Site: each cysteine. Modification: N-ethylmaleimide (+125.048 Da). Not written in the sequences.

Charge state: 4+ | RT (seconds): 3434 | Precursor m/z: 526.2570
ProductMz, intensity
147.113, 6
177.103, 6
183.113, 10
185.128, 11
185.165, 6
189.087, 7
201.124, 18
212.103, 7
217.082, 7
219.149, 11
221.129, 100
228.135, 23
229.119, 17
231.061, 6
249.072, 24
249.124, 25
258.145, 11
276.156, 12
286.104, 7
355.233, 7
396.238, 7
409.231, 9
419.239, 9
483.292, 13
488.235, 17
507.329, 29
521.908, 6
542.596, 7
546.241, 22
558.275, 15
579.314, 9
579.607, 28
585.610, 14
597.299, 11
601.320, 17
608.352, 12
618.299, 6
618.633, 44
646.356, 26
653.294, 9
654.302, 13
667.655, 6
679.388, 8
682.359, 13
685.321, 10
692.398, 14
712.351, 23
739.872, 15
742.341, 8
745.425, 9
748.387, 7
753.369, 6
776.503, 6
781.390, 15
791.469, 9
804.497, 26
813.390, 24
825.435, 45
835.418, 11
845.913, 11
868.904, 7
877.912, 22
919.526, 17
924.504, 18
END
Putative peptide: TFVEM(+15.99)DSHEEK(+8.01)VYQAVR(+10.01)
Chance of being right: 99%
PTMs: oxidation on M5, a heavy SILAC label on K11 and a heavy SILAC label on R17; Formula: C78[13C]12H138N18[15N]6O31S; Theoretical neutral mass: 2100.9905 Da; Bond coverage: 11 of 16; Neutral mass: 2100.999 Da
Ions assigned: 185.13 [y1]; 221.13 [a2]; 249.12 [b2]; 355.23 [y3]; 483.29 [y4]; 542.60 [y13+++]; 585.61 [y14+++]; 618.63 [y15+++]; 646.36 [y5]; 667.66 [y16+++]; 682.36 [y11++]; 739.87 [y12++]; 745.43 [y6]; 781.39 [y13-CH4SO++]; 813.39 [y13++]; 845.91 [y14-CH4SO++]; 868.90 [y14-H2O++]; 877.91 [y14++]

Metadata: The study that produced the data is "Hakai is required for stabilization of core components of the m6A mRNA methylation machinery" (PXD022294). Sample: Drosophila melanogaster. Conditions of this sample: strain: S2R+; material: cells; silac mix: Hakai knockdown (heavy) vs lacZ control knockdown (light), forward. Protease used: trypsin. Data were collected with HCD fragmentation on Q Exactive Plus.